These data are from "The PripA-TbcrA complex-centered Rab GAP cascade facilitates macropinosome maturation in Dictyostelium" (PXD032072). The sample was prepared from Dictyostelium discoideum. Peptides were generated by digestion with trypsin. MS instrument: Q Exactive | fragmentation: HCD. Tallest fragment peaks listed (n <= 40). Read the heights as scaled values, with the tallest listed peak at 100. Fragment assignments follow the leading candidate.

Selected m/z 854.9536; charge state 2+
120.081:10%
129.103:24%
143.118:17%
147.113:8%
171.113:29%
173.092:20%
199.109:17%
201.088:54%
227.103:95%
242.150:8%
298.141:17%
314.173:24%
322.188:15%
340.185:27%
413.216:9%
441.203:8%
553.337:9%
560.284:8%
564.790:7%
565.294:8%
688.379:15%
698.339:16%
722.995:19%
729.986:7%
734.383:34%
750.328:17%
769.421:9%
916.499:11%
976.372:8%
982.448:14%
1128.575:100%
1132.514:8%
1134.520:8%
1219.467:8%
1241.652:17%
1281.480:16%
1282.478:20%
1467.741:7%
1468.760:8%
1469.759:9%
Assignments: 147.113 is y1 | 413.216 is y3 | 560.284 is y4 | 688.379 is y5 | 916.499 is y7 | 1128.575 is y9 | 564.790 is y9^2+ | 1241.652 is y10 | 1467.741 is y12 | 734.383 is y12^2+ | 171.113 is b2 | 242.150 is b3 | 129.103 is y1-H2O | 143.118 is a2 | 298.141 is int APE | 340.185 is int PEI | 441.203 is int PDLD | 120.081 is F immonium | 565.294 is y9^2+ M+1
Best hit: GLAPEIPDLDKFHEK
Reliability: very high
Next best: none
Modifications: none | Elemental formula: C78H121N19O24 | Share of listed intensity explained: 48% | Bonds covered: 9 of 14 | Protein match: Elongation factor 2 (efbA, P15112) | Protein positions: 824-838 | Organism: Dictyostelium discoideum | Precursor neutral mass: 1707.893 Da | Residues the ladder does not order: G1-L2, P4-E5, P7-D8, L9-D10, H13-E14